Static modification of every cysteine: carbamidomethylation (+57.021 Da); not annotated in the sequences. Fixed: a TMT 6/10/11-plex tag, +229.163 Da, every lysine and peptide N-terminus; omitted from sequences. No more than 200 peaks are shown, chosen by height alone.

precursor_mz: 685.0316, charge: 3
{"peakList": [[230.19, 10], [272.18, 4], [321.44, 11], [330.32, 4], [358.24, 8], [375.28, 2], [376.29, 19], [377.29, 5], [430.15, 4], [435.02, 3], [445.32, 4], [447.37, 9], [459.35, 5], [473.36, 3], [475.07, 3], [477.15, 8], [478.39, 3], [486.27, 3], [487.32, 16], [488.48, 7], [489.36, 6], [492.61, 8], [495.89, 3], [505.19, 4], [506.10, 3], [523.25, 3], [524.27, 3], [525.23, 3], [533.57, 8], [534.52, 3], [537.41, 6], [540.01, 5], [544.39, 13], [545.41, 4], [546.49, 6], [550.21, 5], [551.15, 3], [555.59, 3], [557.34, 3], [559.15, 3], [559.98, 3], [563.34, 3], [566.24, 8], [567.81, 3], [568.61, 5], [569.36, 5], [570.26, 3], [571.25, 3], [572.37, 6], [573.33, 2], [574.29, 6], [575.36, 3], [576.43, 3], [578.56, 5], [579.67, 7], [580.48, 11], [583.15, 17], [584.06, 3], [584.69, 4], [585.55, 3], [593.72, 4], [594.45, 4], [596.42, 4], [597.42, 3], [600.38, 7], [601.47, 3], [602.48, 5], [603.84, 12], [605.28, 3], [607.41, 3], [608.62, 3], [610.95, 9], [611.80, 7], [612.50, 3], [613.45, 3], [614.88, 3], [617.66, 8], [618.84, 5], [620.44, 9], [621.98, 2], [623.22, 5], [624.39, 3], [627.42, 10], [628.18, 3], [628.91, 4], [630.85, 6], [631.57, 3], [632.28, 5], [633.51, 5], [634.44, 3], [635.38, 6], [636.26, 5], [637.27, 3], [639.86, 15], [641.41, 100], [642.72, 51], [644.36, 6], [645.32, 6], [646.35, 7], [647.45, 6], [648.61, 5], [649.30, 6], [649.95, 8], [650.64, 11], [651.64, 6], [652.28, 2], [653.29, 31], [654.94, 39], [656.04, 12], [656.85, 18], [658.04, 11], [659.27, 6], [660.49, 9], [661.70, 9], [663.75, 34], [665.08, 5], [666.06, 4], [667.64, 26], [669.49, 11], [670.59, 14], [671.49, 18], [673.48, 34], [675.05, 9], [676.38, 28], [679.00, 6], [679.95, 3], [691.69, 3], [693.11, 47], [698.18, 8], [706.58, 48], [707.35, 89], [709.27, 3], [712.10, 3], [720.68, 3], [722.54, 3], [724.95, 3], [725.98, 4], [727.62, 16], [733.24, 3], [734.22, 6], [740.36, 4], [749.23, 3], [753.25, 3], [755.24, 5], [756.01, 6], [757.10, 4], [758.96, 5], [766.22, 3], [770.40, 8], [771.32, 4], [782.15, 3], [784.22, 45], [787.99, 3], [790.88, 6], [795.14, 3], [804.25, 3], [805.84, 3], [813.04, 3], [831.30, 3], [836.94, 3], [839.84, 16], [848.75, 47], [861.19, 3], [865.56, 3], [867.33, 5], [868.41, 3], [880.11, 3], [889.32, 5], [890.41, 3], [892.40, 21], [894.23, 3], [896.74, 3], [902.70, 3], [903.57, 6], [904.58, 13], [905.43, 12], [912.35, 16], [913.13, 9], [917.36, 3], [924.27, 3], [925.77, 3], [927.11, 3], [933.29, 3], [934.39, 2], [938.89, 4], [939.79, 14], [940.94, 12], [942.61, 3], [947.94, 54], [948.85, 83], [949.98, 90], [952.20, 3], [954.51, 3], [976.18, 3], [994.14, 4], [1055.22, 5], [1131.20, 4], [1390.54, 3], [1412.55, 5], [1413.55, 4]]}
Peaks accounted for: y4^2+ (321.44), y1 (376.29), y1 isotope (377.29), y2 (447.37), b2 (487.32), b2 isotope (488.48), y3 (544.39), y3 isotope (545.41), b8^2+ (583.15), b3 (600.38), b3 isotope (601.47), y4 (641.41), y9^2+ (642.72), b4 (671.49), b10^2+ (706.58), y11^2+ (727.62), b5 (770.40), b5 isotope (771.32), y12^2+ (784.22), y13^2+ (848.75)
Putative IDs:
1) QELAVFCSPEPPAK with a sodium ion in place of a proton (+21.982 Da); the site is not settled, fairly high
From protein: Talin-1 (TLN1, Q9Y490)

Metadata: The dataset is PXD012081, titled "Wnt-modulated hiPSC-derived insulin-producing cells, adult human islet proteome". Sample: Homo sapiens. The sample: run type: fraction series; material: hiPSC-derived pancreatic endocrine cells and adult pancreatic islets (mixed in TMT pool); extract: basic pH reversed-phase peptide fraction. The digestion used trypsin. Fragmentation was carried out by CID, with Orbitrap Fusion as the instrument. Low-resolution MS/MS; allow 0.5 m/z on fragment masses.